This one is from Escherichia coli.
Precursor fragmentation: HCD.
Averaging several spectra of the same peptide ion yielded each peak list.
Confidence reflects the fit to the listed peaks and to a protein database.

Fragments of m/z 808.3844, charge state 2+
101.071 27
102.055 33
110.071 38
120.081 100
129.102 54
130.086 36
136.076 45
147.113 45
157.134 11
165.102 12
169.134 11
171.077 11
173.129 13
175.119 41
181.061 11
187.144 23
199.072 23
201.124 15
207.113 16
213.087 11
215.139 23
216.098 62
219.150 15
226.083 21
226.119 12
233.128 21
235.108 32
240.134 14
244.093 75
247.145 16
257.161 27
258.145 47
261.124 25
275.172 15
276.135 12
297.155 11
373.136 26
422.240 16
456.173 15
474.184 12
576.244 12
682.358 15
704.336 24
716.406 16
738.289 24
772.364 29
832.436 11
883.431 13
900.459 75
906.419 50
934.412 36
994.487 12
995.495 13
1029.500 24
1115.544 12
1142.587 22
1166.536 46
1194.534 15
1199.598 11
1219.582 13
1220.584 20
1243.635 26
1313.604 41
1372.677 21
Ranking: {"NEETLEPVPYFQK, carrying a sodium ion in place of a proton (+21.982 Da) at an undetermined site": "very strong, 99%"}
Protein match: Uracil phosphoribosyltransferase (upp, P0A8F0)
Protein positions: 104-116
Organism: Escherichia coli
Annotation: immonium Q (101.071), immonium E (102.055), immonium F (120.081), y1-H2O (129.102), y1-NH3 (130.086), immonium Y (136.076), y1 (147.113), int TL-CO (187.144), int TL (215.139), a2 (216.098), b2-H2O (226.083), int PY-CO (233.128), b2 (244.093), y2-H2O (257.161), y2-NH3 (258.145), int PY (261.124), y2 (275.172), int FQ (276.135), b3 (373.136), y3 (422.240), b4-H2O (456.173), b4 (474.184), y5 (682.358), b6 (738.289), a8 (906.419), b8 (934.412), y8 (1029.500), y9 (1142.587), a10 (1166.536), b10 (1194.534), y10 (1243.635), y11 (1372.677)